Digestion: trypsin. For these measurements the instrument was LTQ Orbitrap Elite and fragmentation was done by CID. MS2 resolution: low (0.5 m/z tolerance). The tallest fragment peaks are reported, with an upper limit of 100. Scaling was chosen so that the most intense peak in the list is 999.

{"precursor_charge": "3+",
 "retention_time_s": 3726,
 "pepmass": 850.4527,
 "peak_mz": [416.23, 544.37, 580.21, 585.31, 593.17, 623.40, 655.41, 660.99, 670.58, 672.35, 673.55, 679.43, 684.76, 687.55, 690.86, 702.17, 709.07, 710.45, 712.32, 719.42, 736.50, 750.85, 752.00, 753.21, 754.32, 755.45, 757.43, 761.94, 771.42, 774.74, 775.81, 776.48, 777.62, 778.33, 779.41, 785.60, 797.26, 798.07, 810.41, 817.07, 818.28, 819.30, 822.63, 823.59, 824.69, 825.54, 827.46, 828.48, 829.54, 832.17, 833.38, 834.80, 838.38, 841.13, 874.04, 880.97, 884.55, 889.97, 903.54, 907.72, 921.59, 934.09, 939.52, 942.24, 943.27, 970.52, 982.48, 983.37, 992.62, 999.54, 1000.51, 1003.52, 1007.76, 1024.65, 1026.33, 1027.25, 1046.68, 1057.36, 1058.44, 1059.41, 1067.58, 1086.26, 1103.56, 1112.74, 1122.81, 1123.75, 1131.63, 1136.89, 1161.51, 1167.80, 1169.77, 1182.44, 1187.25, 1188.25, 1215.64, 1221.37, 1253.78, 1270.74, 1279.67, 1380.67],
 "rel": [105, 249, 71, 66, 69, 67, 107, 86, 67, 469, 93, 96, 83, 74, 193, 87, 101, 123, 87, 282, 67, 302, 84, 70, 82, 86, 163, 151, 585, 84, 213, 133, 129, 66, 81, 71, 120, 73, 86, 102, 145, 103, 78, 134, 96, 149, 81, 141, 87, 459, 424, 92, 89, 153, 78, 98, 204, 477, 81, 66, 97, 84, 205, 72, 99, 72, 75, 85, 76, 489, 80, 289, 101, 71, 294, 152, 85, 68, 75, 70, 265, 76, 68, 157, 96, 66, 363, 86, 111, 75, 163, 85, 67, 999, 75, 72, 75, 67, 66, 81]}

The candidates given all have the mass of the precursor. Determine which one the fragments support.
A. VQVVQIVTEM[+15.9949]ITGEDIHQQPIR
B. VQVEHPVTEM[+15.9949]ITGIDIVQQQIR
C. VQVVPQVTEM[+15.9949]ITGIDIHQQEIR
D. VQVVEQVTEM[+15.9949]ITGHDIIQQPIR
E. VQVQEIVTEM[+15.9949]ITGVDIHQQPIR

Selected: B, VQVEHPVTEM[+15.9949]ITGIDIVQQQIR.

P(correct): 99%
Labelled peaks: y_3+ at 416.23, y_4+ at 544.37, y_10++ at 585.31, y_5-NH3+ at 655.41, y_5+ at 672.35, b_12++ at 690.86, b_13-H2O++ at 710.45, b_13++ at 719.42, y_6+ at 771.42, y_15++ or b_16-H2O++ at 880.97, y_7+ at 884.55, b_16++ at 889.97, b_17++ at 939.52, y_8+ at 999.54, y_8+ 13C at 1000.51, b_18++ at 1003.52, b_19++ at 1067.58, y_9+ at 1112.74, b_20++ at 1131.63, y_10+ at 1169.77, b_21++ at 1188.25, y_11+ at 1270.74, b_11+ at 1279.67, b_12+ at 1380.67